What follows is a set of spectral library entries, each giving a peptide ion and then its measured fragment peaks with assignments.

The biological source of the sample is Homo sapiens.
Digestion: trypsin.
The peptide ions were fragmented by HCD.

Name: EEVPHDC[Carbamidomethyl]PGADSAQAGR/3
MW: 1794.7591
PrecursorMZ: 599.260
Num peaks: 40
173.092 85
175.119 174 y1
185.092 97
231.096 127 a2
232.139 89 y2
235.119 144 internal-PH
242.113 95
246.134 90
259.093 135 b2
284.124 90
285.470 80
300.786 96
303.177 400 y3
311.132 82
312.153 163
341.146 143 internal-PGAD
350.145 155 internal-PHD
431.235 696 y4
457.789 864
482.183 108
494.728 134
502.274 756 y5
563.896 125
589.306 905 y6
695.328 135
704.329 999 y7
719.807 373 y14 2+
735.273 158
740.332 108
775.370 491 y8
832.389 210 y9
849.315 838 b7-H2O
862.384 137
929.435 181 y10
956.423 173
1003.391 511 b9-H2O
1005.380 110
1149.167 118
1172.735 115
1751.361 129
Assignment confidence: high

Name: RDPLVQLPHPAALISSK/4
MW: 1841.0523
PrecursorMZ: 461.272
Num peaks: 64
110.072 180 imm. H
112.088 23 imm. R-NH3
129.103 80 y1-H2O
130.087 51 y1-NH3
141.103 25 internal-PA-CO
147.114 59 y1
157.109 23
162.103 55
166.062 140
169.098 38 internal-PA
174.056 46
175.120 61
196.146 94
197.130 100
199.109 105
207.125 179 internal-PH-CO
214.156 85
216.135 21 y2-H2O
224.141 56
227.103 22
228.136 63 internal-VQ
234.146 54 y2
235.120 528 internal-PH
240.135 109 internal-PAA
255.109 80 b2-NH3
272.109 21
272.137 414 b2
321.177 131 y3
325.226 59
342.132 25
348.204 24 internal-LPH
351.179 25 b3-H2O
353.220 164 internal-PAAL
359.029 41
369.190 326 b3
393.743 54 y8 2+
431.242 41
434.263 62 y4
438.309 38
454.279 597 a4
459.237 44
466.308 81 internal-PAALI
482.275 999 b4
510.797 23 y10 2+
522.317 40
553.346 137 a5
579.339 216
581.343 184 b5
587.337 49 internal-PHPAAL
618.389 79 y6
622.862 46 y12-NH3 2+
681.398 23
689.421 52 y7
694.369 127
698.361 43
700.414 48
709.400 112 b6
768.466 23 y8-H2O
786.476 581 y8
811.453 58
823.407 64
923.526 22 y9
924.527 23 y9 M+1
1020.583 115 y10
Assignment confidence: high